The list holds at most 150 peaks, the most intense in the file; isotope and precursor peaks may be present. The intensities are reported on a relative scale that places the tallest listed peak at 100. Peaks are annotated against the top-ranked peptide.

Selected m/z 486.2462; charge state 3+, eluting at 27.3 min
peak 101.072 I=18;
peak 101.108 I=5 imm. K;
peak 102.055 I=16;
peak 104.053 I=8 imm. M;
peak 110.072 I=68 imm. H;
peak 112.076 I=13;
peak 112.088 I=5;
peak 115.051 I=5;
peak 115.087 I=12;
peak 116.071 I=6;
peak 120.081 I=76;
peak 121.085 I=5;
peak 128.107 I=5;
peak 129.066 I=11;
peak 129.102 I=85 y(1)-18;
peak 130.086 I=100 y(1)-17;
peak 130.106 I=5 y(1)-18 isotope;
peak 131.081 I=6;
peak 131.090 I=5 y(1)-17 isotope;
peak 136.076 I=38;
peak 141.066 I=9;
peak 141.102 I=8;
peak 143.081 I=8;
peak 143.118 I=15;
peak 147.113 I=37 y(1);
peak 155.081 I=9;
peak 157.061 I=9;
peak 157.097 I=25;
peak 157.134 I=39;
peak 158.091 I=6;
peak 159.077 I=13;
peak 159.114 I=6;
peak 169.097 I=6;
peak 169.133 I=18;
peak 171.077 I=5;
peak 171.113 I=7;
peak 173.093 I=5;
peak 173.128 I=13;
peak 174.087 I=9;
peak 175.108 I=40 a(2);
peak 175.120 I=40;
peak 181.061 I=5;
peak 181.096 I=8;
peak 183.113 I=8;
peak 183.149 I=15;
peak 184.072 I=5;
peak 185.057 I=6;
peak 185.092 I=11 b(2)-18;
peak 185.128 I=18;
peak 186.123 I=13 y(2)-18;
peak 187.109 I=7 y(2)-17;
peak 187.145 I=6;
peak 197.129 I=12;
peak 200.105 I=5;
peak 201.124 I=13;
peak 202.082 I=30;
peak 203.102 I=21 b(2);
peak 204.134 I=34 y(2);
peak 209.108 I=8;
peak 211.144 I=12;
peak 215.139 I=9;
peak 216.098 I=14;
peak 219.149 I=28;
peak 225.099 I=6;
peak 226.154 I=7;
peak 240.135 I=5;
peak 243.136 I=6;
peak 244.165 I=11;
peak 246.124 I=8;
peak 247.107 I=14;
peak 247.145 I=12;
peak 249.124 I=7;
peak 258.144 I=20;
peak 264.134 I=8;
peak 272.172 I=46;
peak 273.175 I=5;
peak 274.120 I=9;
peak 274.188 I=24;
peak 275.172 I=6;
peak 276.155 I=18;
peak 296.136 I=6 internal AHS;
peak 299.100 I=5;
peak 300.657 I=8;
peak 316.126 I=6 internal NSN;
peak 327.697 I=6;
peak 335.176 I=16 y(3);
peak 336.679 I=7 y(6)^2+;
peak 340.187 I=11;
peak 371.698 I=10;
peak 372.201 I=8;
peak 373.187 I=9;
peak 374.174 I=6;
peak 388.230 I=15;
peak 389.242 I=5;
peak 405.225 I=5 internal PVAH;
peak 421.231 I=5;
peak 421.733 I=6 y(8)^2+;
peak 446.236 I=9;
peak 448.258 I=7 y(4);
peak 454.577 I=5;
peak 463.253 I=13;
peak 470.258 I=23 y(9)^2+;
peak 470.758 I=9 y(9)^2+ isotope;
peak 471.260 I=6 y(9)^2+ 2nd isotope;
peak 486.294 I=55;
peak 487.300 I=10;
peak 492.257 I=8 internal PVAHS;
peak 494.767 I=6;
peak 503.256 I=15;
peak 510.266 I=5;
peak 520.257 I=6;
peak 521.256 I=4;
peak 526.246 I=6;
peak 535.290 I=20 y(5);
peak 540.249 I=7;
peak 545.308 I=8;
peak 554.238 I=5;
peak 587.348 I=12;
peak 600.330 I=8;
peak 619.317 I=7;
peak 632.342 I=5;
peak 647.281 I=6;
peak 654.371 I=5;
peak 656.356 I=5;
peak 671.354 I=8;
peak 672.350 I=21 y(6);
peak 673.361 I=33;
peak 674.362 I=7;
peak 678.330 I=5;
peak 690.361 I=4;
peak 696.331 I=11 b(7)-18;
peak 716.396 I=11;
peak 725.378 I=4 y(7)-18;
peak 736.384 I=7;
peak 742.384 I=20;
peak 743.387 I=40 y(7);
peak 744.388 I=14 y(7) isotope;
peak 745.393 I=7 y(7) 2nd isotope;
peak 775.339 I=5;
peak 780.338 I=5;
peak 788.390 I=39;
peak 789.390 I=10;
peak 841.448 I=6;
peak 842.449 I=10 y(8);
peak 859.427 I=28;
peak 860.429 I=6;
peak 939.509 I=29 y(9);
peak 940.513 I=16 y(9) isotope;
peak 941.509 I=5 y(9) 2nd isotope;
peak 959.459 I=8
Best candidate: TTNSNPVAHSLMGK - near certain, 99%
Chemical formula: C60H101N19O21S
Matched intensity: 34%
Bond coverage: 10 of 13
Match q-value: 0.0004
Protein: Multifunctional protein r (r, P05990)
Protein's organism: Drosophila melanogaster
Observed mass: 1455.717 Da
Stretches of unproven order: N3-N5

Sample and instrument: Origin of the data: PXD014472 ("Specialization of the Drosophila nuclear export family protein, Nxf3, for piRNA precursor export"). The sample originates from Drosophila melanogaster. Protein digestion was performed with trypsin. These are HCD spectra acquired on Q Exactive HF.